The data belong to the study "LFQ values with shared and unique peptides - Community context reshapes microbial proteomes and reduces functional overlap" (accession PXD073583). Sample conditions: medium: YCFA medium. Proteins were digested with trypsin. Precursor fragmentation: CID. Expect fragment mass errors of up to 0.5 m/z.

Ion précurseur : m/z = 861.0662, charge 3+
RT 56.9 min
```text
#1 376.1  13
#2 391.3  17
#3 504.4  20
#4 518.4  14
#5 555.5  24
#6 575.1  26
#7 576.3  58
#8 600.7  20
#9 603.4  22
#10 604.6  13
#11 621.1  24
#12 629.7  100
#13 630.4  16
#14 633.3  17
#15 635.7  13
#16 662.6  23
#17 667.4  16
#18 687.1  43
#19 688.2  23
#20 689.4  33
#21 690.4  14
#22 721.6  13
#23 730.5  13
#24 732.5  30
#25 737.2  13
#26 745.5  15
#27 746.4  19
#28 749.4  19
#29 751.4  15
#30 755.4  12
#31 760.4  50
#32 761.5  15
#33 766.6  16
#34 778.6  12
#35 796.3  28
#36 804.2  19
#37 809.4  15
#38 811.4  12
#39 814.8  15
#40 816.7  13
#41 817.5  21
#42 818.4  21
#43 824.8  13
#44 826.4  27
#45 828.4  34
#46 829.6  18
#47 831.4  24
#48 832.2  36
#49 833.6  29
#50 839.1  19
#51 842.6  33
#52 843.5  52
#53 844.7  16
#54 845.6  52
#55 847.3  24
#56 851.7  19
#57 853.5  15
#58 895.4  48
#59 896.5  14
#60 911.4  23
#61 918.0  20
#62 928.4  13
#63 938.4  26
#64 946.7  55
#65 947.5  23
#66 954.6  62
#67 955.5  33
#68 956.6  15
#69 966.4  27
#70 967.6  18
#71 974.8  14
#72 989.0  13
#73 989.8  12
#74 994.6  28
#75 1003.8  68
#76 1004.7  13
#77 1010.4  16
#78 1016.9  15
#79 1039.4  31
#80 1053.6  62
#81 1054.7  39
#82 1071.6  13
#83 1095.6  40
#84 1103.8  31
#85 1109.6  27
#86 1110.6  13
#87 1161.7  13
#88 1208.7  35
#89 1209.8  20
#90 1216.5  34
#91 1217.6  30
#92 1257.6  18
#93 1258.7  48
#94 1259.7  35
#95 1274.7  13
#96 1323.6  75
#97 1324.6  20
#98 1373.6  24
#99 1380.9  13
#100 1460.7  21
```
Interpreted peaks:
y4 376.1
y6 576.3
y7 689.4
y8 760.4
y9 831.4
y13 1258.7
y13^2 629.7
y14 1373.6
y15^2 737.2
b5 633.3
b6 746.4
b7 845.6
b9 1109.6
b9^2 555.5
b10 1208.7
b11 1323.6
b11^2 662.6
b18^2 1003.8
b19^2 1039.4
b20^2 1103.8
b8-18 or y10-18 928.4
y10 or b8 946.7
y7 13C 690.4
y8 13C 761.5
b9 13C 1110.6
y13 13C 1259.7
b11 13C 1324.6
Possible identities:
- YNHSMIVTYVDPSQDAAIAEN(+0.98)GGK (prob. 80%)
Neutral mass: 2580.177 Da